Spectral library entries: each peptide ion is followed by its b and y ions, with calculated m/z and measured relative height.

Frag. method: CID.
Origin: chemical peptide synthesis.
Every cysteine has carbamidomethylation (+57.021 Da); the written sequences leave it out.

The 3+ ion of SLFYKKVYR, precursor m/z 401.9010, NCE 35
175.119 1 y1
201.123 6 b2
219.129 1 y3++
283.176 1 y4++
320.179 1 b5++
338.182 2 y2
347.224 2 y5++
348.192 1 b3
384.226 1 b6++
428.756 7 y6++
433.760 1 b7++
437.251 2 y3
502.290 100 y7++
511.255 1 b4
515.292 1 b8++
558.832 3 y8++
565.346 2 y4
639.350 1 b5
693.441 1 y5
767.445 1 b6
856.504 1 y6
866.513 1 b7

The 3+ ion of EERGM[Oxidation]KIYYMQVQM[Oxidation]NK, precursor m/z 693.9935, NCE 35
208.100 1 b3++
259.092 3 b2
261.156 6 y2
310.129 1 b5++
318.163 1 y5++
374.176 2 b6++
382.192 3 y6++
408.191 23 y3
415.194 10 b3
430.718 44 b7++
447.712 9 y7++
472.215 11 b4
512.250 31 b8++
529.244 16 y8++
536.250 38 y4
593.782 31 b9++
610.776 18 y9++
619.250 23 b5
635.318 74 y5
659.302 32 b10++
667.318 100 y10++
723.331 22 b11++
731.365 7 y11++
747.345 41 b6
763.377 70 y6
772.865 46 b12++
804.883 5 y12++
833.393 5 y13++
836.895 29 b13++
860.429 19 b7
894.417 81 y7
910.412 19 b14++
911.444 10 y14++
975.965 2 y15++
1023.493 12 b8
1057.480 56 y8
1186.556 6 b9
1220.544 36 y9
1317.597 3 b10
1333.628 4 y10
1445.655 1 b11
1544.724 1 b12

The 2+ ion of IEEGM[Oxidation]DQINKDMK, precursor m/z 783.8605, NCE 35
243.134 8 b2
278.153 47 y2
372.177 8 b3
393.180 21 y3
429.198 4 b4
438.734 7 y7++
496.247 7 y8++
521.275 16 y4
576.233 5 b5
598.276 46 y10++
635.318 29 y5
645.288 23 b11++
662.797 94 y11++
691.260 32 b6
727.319 24 y12++
748.402 45 y6
819.319 10 b7
876.461 39 y7
932.403 10 b8
991.488 18 y8
1046.446 1 b9
1138.523 4 y9
1174.541 6 b10
1195.545 14 y10
1289.568 100 b11
1324.587 6 y11
1420.608 20 b12

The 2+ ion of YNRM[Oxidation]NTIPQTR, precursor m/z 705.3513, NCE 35
276.167 4 y2
278.114 1 b2
358.208 2 y6++
404.225 2 y3
415.230 1 y7++
434.215 16 b3
455.216 2 b7++
488.748 2 y8++
501.278 100 y4
566.798 9 y9++
567.772 4 b9++
581.250 6 b4
614.362 23 y5
618.296 8 b10++
623.820 7 y10++
715.410 12 y6
796.341 4 b6
829.453 18 y7
909.425 54 b7
976.488 12 y8
1006.477 2 b8
1132.589 1 y9
1134.536 4 b9
1235.584 16 b10
1246.632 2 y10

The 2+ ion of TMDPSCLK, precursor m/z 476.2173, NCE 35
147.113 1 y1
233.095 24 b2
254.133 1 y4++
260.197 1 y2
302.660 1 y5++
348.122 25 b3
360.173 2 y6++
420.228 1 y3
425.694 1 y7++
445.175 1 b4
507.260 1 y4
532.207 1 b5
604.312 40 y5
692.238 1 b6
719.339 100 y6
805.322 1 b7
850.380 1 y7

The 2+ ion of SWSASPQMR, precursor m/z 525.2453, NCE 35
175.119 1 y1
266.139 1 y4++
274.119 53 b2
306.159 1 y2
345.174 1 y6++
361.151 8 b3
388.690 2 y7++
432.188 7 b4
434.218 2 y3
519.220 1 b5
531.271 19 y4
616.273 1 b6
618.303 31 y5
689.340 18 y6
744.331 1 b7
776.372 100 y7
875.372 2 b8

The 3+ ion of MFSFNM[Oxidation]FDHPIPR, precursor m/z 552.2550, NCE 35
175.119 1 y1
193.132 1 y3++
241.658 1 y4++
272.172 1 y2
279.116 10 b2
310.187 2 y5++
366.148 2 b3
385.256 1 y3
441.235 1 y7++
482.309 2 y4
513.217 1 b4
514.753 4 y8++
571.774 5 y9++
587.228 1 b9++
619.367 1 y5
627.260 1 b5
635.755 1 b10++
645.308 11 y10++
688.824 100 y11++
692.297 1 b11++
734.394 1 y6
762.359 27 y12++
774.295 1 b6
881.463 1 y7
921.363 1 b7
1036.390 1 b8
1142.541 1 y9

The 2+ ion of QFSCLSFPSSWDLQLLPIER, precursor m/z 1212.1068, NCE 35
363.166 1 b3
417.246 1 y3
514.298 93 y4
523.197 1 b4
627.382 26 y5
636.281 4 b5
685.377 1 y11++
723.313 4 b6
740.466 18 y6
850.954 1 y14++
868.525 14 y7
870.381 15 b7
894.470 1 y15++
967.434 1 b8
981.609 16 y8
1054.466 1 b9
1074.543 4 y18++
1096.636 14 y9
1141.498 1 b10
1148.078 2 y19++
1282.715 8 y10
1327.578 1 b11
1369.747 6 y11
1442.604 5 b12
1456.779 3 y12
1553.832 100 y13
1555.689 40 b13
1683.747 5 b14
1700.901 14 y14
1787.933 12 y15
1796.831 4 b15
1901.017 3 y16
1909.915 20 b16

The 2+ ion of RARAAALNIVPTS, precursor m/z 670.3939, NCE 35
207.098 1 y2
228.146 1 b2
299.183 1 b6++
304.150 12 y3
384.247 1 b3
403.219 2 y4
412.746 42 b8++
455.284 60 b4
469.288 66 b9++
516.303 3 y5
518.822 100 b10++
526.321 1 b5
567.349 6 b11++
592.343 4 y12++
597.358 1 b6
617.873 96 b12++
630.346 3 y6
710.442 1 b7
743.430 1 y7
814.467 1 y8
824.485 4 b8
885.504 1 y9
937.569 7 b9
956.541 1 y10
1036.637 26 b10
1112.642 1 y11
1133.690 1 b11
1183.679 2 y12
1234.738 1 b12

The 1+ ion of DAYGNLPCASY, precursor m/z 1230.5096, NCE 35
350.135 1 b3
407.156 1 b4
500.181 2 y4
521.199 1 b5
597.234 100 y5
634.283 6 b6
710.318 10 y6
731.336 1 b7
824.361 2 y7
881.382 11 y8
891.367 3 b8
962.404 22 b9
1044.446 18 y9
1049.436 25 b10
1115.483 2 y10

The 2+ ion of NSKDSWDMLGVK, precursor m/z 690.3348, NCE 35
202.082 1 b2
246.181 2 y2
303.203 11 y3
330.177 4 b3
359.661 1 b6++
416.287 8 y4
417.175 2 b7++
445.204 12 b4
532.236 6 b5
539.237 2 b9++
547.327 45 y5
567.748 4 b10++
589.797 89 y10++
617.282 3 b11++
633.313 43 y11++
662.354 67 y6
718.315 6 b6
833.342 24 b7
848.433 21 y7
935.466 50 y8
964.383 5 b8
1050.492 100 y9
1077.467 7 b9
1134.488 9 b10
1178.587 11 y10
1233.557 15 b11
1265.620 1 y11

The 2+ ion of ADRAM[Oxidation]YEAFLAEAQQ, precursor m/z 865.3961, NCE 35
275.135 5 y2
343.172 2 b3
346.172 11 y3
414.210 2 b4
427.179 1 b7++
475.215 16 y4
536.232 3 b9++
546.252 30 y5
561.245 10 b5
592.774 12 b10++
628.292 20 b11++
659.336 31 y6
692.814 53 b12++
724.308 13 b6
728.332 44 b13++
772.364 4 y13++
792.362 72 b14++
806.404 26 y7
853.351 14 b7
877.441 5 y8
924.388 46 b8
1006.484 7 y9
1071.456 65 b9
1169.547 6 y10
1184.541 100 b10
1255.578 87 b11
1316.583 2 y11
1384.620 54 b12
1387.620 3 y12
1455.657 48 b13
1583.716 15 b14

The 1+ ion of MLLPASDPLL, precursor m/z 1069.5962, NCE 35
342.239 5 y3
358.216 1 b3
455.269 2 b4
457.266 2 y4
526.306 4 b5
544.298 2 y5
613.338 4 b6
615.335 3 y6
712.388 100 y7
728.365 34 b7
825.417 39 b8
825.472 39 y8
938.502 23 b9
938.556 23 y9

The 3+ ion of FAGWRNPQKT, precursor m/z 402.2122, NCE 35
120.066 6 y1
219.113 10 b2
237.140 1 y4++
248.160 1 y2
276.134 1 b3
294.161 1 y5++
309.661 1 b5++
366.682 1 b6++
372.212 1 y6++
415.209 1 b7++
462.214 1 b4
465.251 3 y7++
473.272 1 y4
479.238 1 b8++
493.762 100 y8++
529.281 16 y9++
543.286 1 b9++
587.315 1 y5
618.315 1 b5
732.358 1 b6
743.416 1 y6
829.410 1 b7
957.469 1 b8